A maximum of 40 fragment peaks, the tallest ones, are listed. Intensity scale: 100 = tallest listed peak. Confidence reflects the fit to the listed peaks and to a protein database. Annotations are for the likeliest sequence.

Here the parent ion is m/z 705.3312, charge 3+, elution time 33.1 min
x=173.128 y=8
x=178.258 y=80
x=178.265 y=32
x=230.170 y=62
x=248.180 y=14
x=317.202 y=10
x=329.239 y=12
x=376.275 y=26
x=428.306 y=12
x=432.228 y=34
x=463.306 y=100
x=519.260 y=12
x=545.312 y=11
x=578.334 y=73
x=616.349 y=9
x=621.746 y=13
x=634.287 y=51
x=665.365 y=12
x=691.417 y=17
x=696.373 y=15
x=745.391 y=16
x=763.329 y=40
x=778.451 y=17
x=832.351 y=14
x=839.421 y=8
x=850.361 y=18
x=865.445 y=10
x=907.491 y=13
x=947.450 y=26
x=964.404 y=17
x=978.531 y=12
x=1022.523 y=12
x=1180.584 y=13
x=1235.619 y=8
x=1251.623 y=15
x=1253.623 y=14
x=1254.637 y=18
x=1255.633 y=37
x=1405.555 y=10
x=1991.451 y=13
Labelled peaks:
- y2, 463.306
- y3, 578.334
- tag ion, 230.170
- b4, 634.287
- b5, 763.329
- y1, 376.275
- b6, 850.361
- b7, 964.404
- y5, 778.451
- y4, 691.417
- b6-H2O, 832.351
- y6, 907.491
- b3, 519.260
- y7, 1022.523
- b1, 317.202
- b11-H2O, 1405.555
Likeliest peptide: [TMT6plex]-SSDDESNQDESIDSK[TMT6plex]
Estimated probability: 0.99
Chemical formula: C78[13C]8H138N20[15N]2O39
Precursor mass error: +0.8 ppm
Intensity explained: 53%
Cleavages seen: 13 of 14
Protein match: Protein sel-1 homolog 1 (Sel1l, G3HA80)
Organism: Cricetulus griseus
Precursor neutral mass: 2112.972 Da

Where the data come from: The sample was taken from Cricetulus griseus. RIPA lysis, DTT/iodoacetamide, SP3 cleanup, on-bead trypsin digestion, TMT10plex labelling, pooling, basic reversed-phase fractionation into 24 fractions; nanoLC C18 90 min gradient, Orbitrap Fusion Lumos, data-dependent top-15 HCD MS2. Conditions of this sample: tmt channels: CHO-K1-IgG cells, CHL-YN-IgG cells, lung tissue (triplicates); fraction: 23. Proteolytic enzyme: trypsin. Fragmentation: HCD; instrument: Orbitrap Fusion Lumos.